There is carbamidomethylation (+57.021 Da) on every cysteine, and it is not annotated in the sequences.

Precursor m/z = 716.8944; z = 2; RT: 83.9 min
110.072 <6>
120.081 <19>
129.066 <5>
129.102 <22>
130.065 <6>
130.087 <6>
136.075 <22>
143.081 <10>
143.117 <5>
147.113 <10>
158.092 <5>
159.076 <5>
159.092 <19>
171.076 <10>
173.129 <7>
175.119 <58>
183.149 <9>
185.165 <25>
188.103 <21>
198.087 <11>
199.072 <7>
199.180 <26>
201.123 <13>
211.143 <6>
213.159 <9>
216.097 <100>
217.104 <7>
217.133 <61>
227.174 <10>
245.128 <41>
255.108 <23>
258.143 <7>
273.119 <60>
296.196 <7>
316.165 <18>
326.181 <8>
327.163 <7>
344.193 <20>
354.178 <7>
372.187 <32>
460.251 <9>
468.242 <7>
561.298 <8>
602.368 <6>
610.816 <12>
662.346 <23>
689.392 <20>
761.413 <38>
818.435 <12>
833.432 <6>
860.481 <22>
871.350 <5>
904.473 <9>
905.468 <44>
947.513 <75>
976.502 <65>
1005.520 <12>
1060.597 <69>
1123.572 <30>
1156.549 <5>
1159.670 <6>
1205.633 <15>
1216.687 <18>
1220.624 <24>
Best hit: VLPFASESSQLVR
Estimated probability: 99%
Alternatives: none found
Formula: C64H105N17O20
Precursor error: +1.4 ppm
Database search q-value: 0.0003
Order taken from the database: V1-L2, S8-V12
Ions assigned:
m/z 120.081: Imm-F
m/z 158.092: y1-NH3
m/z 175.119: y1
m/z 185.165: a2
m/z 213.159: b2
m/z 316.165: int PFA
m/z 610.816: y11++
m/z 689.392: y6
m/z 818.435: y7
m/z 905.468: y8
m/z 976.502: y9
m/z 1123.572: y10
m/z 1220.624: y11
Another precursor seems to contribute: NTGVISVVTTGLDR [z=2] - b2 216.097, b3 273.119, b4 372.187, y4 460.251, y5 561.298, y6 662.346, y7 761.413, y8 860.481, y9 947.513, y10 1060.597, y11 1159.670, y12 1216.687

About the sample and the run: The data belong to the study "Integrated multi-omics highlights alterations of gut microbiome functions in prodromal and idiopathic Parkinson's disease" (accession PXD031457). Multi-omics study (metagenomics, metatranscriptomics, metabolomics and metaproteomics) of fecal microbiomes from people with Parkinson's disease, people with idiopathic REM sleep behaviour disorder (a prodrome of Parkinson's disease) and healthy controls. These runs are label-free metaproteomics of stool samples, aimed at functional differences of the gut microbiome between the groups. Recorded for this sample: organism: human gut metagenome; material: feces. Proteins were cut into peptides with trypsin. The experiment used Q Exactive HF as its mass spectrometer.